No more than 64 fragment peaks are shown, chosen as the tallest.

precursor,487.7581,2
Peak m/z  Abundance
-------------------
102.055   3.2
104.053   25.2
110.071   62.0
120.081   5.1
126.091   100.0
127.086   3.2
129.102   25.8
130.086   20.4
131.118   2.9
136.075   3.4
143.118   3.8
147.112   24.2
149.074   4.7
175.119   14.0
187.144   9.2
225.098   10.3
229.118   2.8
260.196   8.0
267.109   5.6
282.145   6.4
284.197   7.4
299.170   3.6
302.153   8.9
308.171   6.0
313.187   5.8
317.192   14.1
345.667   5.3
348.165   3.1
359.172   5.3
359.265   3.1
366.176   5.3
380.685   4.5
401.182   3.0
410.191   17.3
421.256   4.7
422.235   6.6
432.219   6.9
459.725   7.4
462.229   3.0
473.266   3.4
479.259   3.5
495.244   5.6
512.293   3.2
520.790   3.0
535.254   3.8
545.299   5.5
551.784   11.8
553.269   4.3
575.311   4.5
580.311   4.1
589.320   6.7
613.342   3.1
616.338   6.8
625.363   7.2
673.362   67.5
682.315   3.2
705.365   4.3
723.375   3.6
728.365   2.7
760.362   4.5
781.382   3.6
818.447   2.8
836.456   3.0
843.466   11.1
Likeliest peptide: MK[Acetyl]GAIDAAR [very high, 99%]
PTMs: acetylation on K2 | Elemental formula: C40H71N13O13S | Theoretical neutral mass: 973.5015 Da | Intensity explained: 43% | Backbone bonds with an ion: 7 of 8 | Protein: Phosphoglycerate mutase (SCO4470, Q9F2R9)
Annotated peaks:
* 104.05 = immonium M
* 126.09 = immonium K(ac)-NH3
* 143.12 = immonium K(ac)
* 175.12 = y1
* 299.17 = int(K[Acetyl]GA)
* 302.15 = b2
* 317.19 = y3
* 359.17 = b3
* 422.24 = y8++
* 432.22 = y4
* 545.30 = y5
* 616.34 = y6
* 673.36 = y7
* 843.47 = y8

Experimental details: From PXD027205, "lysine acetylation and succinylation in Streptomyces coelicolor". The sample material stems from Streptomyces coelicolor. Experimental condition: strain: M145; material: mycelium cells; medium: TSB with 50 mM glucose; time: log phase, 2 days. The digestion used trypsin. The fragmentation method was HCD, and the measurements were made on Q Exactive HF-X.